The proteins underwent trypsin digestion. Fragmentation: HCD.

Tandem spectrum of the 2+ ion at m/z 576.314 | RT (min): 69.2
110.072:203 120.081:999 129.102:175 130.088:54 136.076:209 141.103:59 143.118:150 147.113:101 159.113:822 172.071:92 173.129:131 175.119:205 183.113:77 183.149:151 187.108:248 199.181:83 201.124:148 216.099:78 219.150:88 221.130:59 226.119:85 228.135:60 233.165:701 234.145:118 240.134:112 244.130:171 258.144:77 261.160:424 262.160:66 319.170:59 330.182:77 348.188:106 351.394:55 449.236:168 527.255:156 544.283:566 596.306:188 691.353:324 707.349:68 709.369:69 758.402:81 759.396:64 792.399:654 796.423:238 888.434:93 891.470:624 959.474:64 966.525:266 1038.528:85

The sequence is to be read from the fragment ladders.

A neutral mass of 1150.613 Da follows from the precursor at m/z 576.314 with charge 2+.

y series, C-terminal residue first, counted from water plus a proton (19.018):
y1 175.119: +156.101 = R
y3 319.170: +144.051 = perhaps G + S (order unknown)
y5 544.283: +225.113 = perhaps P + Q (order unknown)
y6 691.353: +147.070 = F
y7 792.399: +101.046 = T
y8 891.470: +99.071 = V
y9 1038.528: +147.058 = F
From the last y ion to the intact peptide (MH+): 113.09 = L/I

Result: LFVTF[gap 225.113][gap 144.051]R, incomplete where a mass is shown. Mass does not tell L from I, so L stands for either.

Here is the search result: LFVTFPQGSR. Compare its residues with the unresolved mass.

PQ accounts for the 225.113 gap (calc. 225.111).
GS accounts for the 144.051 gap (calc. 144.053).
Calculated mass 1150.613 Da; observed 1150.613 Da.

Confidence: very high, 99%
Peak labels: immonium F = 120.08, a2 = 233.17, y7 = 792.40, y8 = 891.47, y5 = 544.28, b2 = 261.16, y6 = 691.35, y1 = 175.12, y5-NH3 = 527.26, VT internal = 201.12, VT-CO internal = 173.13, y9 = 1038.53, PQ internal = 226.12, VT-H2O internal = 183.11, y3 = 319.17